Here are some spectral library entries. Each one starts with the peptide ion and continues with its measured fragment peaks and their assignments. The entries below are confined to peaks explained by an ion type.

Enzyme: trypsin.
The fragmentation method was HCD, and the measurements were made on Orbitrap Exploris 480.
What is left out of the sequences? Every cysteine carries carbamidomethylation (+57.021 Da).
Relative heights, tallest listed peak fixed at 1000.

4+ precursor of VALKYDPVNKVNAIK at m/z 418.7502
129.1021; 1000 [y1-H2O] / 130.0863; 181 [y1-NH3] /
136.0755; 578 [imm(Y)] / 143.1175; 313 [a2] /
147.1125; 316 [y1] / 171.1126; 153 [b2] /
328.2056; 76 [y9+++] / 393.7455; 89 [y7++] /
407.1924; 92 [int(KYD)] / 491.8053; 508 [y9++] /
524.9752; 164 [y14+++] / 544.3463; 108 [y5] /
630.8511; 174 [y11++] / 694.8964; 173 [y12++] /
786.4790; 231 [y7] / 982.6036; 71 [y9]
Chance of being right: 99%

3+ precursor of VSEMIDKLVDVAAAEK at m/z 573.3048
102.0548; 246 [imm(E)] / 129.1021; 617 [y1-H2O] /
147.1126; 343 [y1] / 159.1125; 497 [a2] /
169.0969; 226 [b2-H2O] / 171.1125; 230 [int(VA)] /
187.1076; 527 [b2] / 217.0812; 217 [int(SE)] /
330.1654; 786 [y3-NH3] / 418.2302; 236 [y4] /
489.2672; 311 [y5] / 588.3365; 258 [y6] /
636.3622; 219 [y12++] / 701.8829; 362 [y13++] /
703.3616; 583 [y7] / 766.4065; 520 [y14++] /
802.4288; 617 [y8] / 809.9207; 1000 [y15++] /
915.5138; 385 [y9] / 1158.6344; 225 [y11]
Chance of being right: 99%

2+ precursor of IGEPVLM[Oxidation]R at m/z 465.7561
102.0547; 393 [imm(E)] / 143.1174; 189 [a2] /
171.1123; 674 [b2] / 175.1188; 423 [y1] /
316.1830; 604 [y5++] / 435.2386; 224 [y3] /
567.3609; 663 [y5-CH4SO] / 631.3586; 1000 [y5] /
753.4268; 423 [y7-CH4SO] / 817.4260; 641 [y7]
Chance of being right: 99%

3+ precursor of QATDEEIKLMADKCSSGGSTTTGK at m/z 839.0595
129.1021; 120 [y1-H2O] / 172.1077; 73 [a2] /
200.1025; 70 [b2] / 204.1337; 45 [y2] /
305.1819; 35 [y3] / 585.7747; 55 [y12++] /
657.2358; 41 [b6-NH3] / 708.3521; 52 [y8] /
744.3253; 35 [y15++] / 795.3820; 64 [y9] /
800.8687; 45 [y16++] / 833.3880; 1000 [precursor-NH3+++] /
864.9139; 61 [y17++] / 882.4144; 103 [y10] /
921.4567; 41 [y18++] / 1042.4460; 107 [y11] /
1050.5066; 45 [y20++] / 1108.0165; 48 [y21++] /
1194.0552; 35 [y23++]
Chance of being right: 99%

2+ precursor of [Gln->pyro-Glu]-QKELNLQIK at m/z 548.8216
102.0548; 122 [imm(E)] / 129.1021; 1000 [y1-H2O] /
130.0862; 337 [y1-NH3] / 147.1126; 708 [y1] /
240.1338; 322 [b2] / 260.1964; 385 [y2] /
351.1659; 143 [b3-H2O] / 369.1766; 212 [b3] /
501.3388; 159 [y4] / 615.3829; 306 [y5] /
728.4664; 267 [y6] / 857.5080; 300 [y7]
Chance of being right: 99%

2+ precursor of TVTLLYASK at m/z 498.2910
129.1020; 361 [y1-H2O] / 130.0862; 109 [y1-NH3] /
136.0755; 351 [imm(Y)] / 147.1126; 214 [y1] /
173.1281; 1000 [a2] / 201.1230; 616 [b2] /
468.2441; 111 [y4] / 581.3279; 128 [y5] /
795.4598; 515 [y7] / 894.5280; 137 [y8]
Chance of being right: 99%